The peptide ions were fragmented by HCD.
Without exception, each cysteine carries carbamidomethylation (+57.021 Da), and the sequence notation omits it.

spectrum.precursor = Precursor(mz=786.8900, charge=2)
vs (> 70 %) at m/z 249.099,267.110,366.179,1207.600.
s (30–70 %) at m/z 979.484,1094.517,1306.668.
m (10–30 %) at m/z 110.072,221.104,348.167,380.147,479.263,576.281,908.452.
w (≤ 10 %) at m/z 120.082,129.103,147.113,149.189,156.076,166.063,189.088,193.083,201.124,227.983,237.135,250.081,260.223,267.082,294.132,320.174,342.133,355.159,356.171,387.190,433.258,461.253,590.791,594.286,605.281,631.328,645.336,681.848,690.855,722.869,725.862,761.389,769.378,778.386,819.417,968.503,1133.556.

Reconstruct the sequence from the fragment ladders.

With a charge of 2+, the precursor at m/z 786.8900 amounts to 1571.765 Da as a neutral molecule.

y series, read from the C-terminus, beginning at water plus a proton (19.018):
y2 193.083: +174.065 = possibly S + S
y3 294.132: +101.049 = T
y 605.281: +311.149 = an open gap
y 761.389: +156.108 = R
y 908.452: +147.063 = F
y 979.484: +71.032 = A
y 1094.517: +115.033 = D
y 1207.600: +113.083 = L/I
y 1306.668: +99.068 = V
Intact peptide (MH+) less the final y ion: 266.10 = maybe E + H; order not shown

b-ion ladder, read starting at the N-terminus, from a single proton (1.007):
b2 267.110: +266.103 = maybe E + H; order not shown
b3 366.179: +99.069 = V
b4 479.263: +113.084 = L/I
b5 594.286: +115.023 = D
b 968.503: +374.217 = an open gap

Result: <266.103>VLDAFR<311.149>T<174.065>, incomplete where a mass is shown. L stands for leucine or isoleucine, which have the same mass.

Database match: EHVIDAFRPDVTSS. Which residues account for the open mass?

EH accounts for the 266.103 gap (calc. 266.102).
PDV accounts for the 311.149 gap (calc. 311.148).
SS accounts for the 174.065 gap (calc. 174.064).
Calculated mass 1571.758 Da; observed 1571.765 Da.

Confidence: 99%
Assigned peaks: y2 = 193.083 | y3 = 294.132 | y6 = 605.281 | y7 = 761.389 | y8 = 908.452 | y9 = 979.484 | y10 = 1094.517 | y11 = 1207.600 | y12 = 1306.668 | b2 = 267.110 | b3 = 366.179 | b4 = 479.263 | b5 = 594.286 | b8 = 968.503 | b10++ = 590.791 | b12++ = 690.855 | b2-H2O = 249.099 | b3-H2O = 348.167 | b4-H2O = 461.253 | b5-H2O = 576.281 | b11-H2O++ = 631.328 | b12-H2O++ = 681.848 | b13-NH3++ = 725.862 | prec-NH3++ = 778.386 | internal-TS = 189.088 | internal-VT = 201.124 | internal-HV = 237.135 | imm. H = 110.072 | imm. F = 120.082